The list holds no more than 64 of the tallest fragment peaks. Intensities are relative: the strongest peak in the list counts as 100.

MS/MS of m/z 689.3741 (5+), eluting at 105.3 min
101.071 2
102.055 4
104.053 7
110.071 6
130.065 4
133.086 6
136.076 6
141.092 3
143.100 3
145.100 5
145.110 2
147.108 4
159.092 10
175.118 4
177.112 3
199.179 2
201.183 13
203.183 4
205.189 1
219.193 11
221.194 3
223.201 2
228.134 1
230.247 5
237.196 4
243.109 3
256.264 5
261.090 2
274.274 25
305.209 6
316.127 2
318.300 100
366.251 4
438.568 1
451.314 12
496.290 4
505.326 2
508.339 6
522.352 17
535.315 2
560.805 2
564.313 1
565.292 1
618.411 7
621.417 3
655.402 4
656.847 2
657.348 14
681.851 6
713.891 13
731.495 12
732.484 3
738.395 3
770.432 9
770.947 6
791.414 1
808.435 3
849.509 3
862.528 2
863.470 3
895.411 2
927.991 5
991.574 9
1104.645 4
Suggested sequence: (+304.21)-SMGGK(+304.21)EDLIWELLNQAQEHFGK(+304.21), confident, 99%
Modified residues: an iTRAQ 8-plex tag on the N-terminus, an iTRAQ 8-plex tag on K5 and an iTRAQ 8-plex tag on K22
Theoretical neutral mass: 3441.8483 Da
Mass error: -4.1 ppm
Explained intensity: 27%
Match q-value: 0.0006
From protein: Serotransferrin (TF, P02787)
Location: 274-295
Order not shown by the fragments: S1-K5, E6-D7, N14-Q15, A16-H19
What each peak is: 657.348 [b7²⁺], 713.891 [b8²⁺], 451.314 [y1], 159.092 [imm W], 770.432 [b9²⁺], 104.053 [imm M], 681.851 [y9²⁺], 508.339 [y2], 110.071 [imm H], 305.209 [tag ion], 927.991 [b11²⁺], 655.402 [y3], 102.055 [imm E], 863.470 [b10²⁺], 738.395 [y10²⁺], 560.805 [y7²⁺], 101.071 [imm Q], 535.315 [b5²⁺]

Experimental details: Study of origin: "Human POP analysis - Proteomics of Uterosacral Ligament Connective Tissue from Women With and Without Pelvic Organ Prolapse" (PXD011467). The sample is from Homo sapiens. Sample conditions: material: uterosacral ligament connective tissue. Enzymatic digestion was performed using trypsin. Instrument | Q Exactive.